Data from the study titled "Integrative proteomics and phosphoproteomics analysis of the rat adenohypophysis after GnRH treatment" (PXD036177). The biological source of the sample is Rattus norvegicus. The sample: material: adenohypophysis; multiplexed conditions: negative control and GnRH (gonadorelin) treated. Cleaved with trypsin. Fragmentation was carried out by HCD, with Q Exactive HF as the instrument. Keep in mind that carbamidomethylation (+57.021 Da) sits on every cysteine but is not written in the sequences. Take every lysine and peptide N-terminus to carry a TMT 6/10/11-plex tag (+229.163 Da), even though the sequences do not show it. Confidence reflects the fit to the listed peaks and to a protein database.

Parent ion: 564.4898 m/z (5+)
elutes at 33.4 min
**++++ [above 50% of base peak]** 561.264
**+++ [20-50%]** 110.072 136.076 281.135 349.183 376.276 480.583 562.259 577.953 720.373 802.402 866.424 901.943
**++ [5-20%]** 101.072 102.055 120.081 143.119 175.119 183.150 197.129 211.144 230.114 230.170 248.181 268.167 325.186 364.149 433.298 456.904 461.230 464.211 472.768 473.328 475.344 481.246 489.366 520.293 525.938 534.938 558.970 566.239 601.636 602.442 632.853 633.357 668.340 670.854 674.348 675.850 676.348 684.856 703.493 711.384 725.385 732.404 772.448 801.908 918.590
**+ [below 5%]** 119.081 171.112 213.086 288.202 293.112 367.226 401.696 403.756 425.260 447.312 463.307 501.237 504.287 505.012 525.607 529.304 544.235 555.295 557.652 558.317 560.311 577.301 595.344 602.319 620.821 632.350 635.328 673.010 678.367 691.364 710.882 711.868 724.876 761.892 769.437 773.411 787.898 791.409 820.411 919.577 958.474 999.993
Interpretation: HHLDLGHNSQAYEALTQIPDSSR
Confidence: almost certain, 99%
Other possibilities: none
Chemical formula: C118[13C]4H189N36[15N]O40
Error: +4.6 ppm
Bonds covered: 18 of 22
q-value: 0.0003
Source protein: Nucleoporin 160 (Nup160, D3ZBL6)
Protein's organism: Rattus norvegicus
Measured neutral mass: 2817.413 Da
Fragment annotation:
| m/z | ion |
|---|---|
| 561.264 | y5 |
| 720.373 | b11++ |
| 136.076 | immonium Y |
| 866.424 | b13++ |
| 802.402 | y7 |
| 349.183 | y3 |
| 110.072 | immonium H |
| 901.943 | b14++ |
| 577.953 | b13+++ |
| 281.135 | y5++ |
| 480.583 | b11+++ |
| 230.170 | whole tag |
| 801.908 | b12++ |
| 101.072 | immonium Q |
| 175.119 | y1 |
| 684.856 | b10++ |
| 102.055 | immonium E |
| 464.211 | y4 |
| 183.150 | internal IP-CO |
| 674.348 | y6 |
| 230.114 | internal TQ |
| 143.119 | internal LG-CO |
| 676.348 | b10-NH3++ |
| 520.293 | b7++ |
| 456.904 | b10+++ |
| 534.938 | b12+++ |
| 732.404 | b4 |
| 601.636 | b14+++ |
| 675.850 | b10-H2O++ |
| 211.144 | internal IP |
| 364.149 | internal AYE |
| 293.112 | internal YE |
| 367.226 | b1 |
| 620.821 | b9++ |
| 673.010 | b16+++ |
| 213.086 | internal PD |
| 577.301 | b8++ |
| 544.235 | y5-NH3 |
| 958.474 | b15++ |
| 999.993 | b16-H2O++ |
| 504.287 | b2 |
| 171.112 | internal LG |